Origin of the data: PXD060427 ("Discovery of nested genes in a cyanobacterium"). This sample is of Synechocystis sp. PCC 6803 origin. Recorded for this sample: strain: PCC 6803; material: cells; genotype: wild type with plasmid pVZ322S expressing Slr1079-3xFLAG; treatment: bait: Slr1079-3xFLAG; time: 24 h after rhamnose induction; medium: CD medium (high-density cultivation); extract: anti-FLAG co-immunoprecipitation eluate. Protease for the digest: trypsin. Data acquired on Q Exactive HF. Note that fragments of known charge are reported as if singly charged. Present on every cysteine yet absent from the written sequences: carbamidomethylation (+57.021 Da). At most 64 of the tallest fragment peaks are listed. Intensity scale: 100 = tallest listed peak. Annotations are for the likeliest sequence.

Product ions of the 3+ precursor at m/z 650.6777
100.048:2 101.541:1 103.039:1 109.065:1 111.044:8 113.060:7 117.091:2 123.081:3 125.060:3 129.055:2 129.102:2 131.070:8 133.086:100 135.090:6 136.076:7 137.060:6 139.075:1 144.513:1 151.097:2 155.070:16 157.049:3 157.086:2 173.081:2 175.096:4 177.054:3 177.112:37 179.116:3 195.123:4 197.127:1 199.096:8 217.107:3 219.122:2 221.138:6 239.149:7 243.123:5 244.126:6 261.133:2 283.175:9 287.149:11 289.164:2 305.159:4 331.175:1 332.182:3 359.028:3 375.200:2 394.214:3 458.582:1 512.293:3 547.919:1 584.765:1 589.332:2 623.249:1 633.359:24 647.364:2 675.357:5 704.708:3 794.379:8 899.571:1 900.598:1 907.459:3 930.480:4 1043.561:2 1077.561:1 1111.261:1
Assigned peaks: 794.38 y7 | 907.46 y8 | 1077.56 y10 | 512.29 b5 | 675.36 b6 | 930.48 b9 | 1043.56 b10 | 129.10 y1-H2O | 647.36 a6 | 136.08 immonium Y
Assignment: GRGQIYPTGLLSNNNAFK [high]
Modifications: none; Formula: C86H136N26O26; Calculated mass: 1949.0119 Da; Precursor mass error: -0.3 ppm; Explained intensity: 10%; Organism: Synechocystis sp.; Measured neutral mass: 1949.011 Da; Order not fixed by the main ion series: G1-I5, P7-T8, S12-K18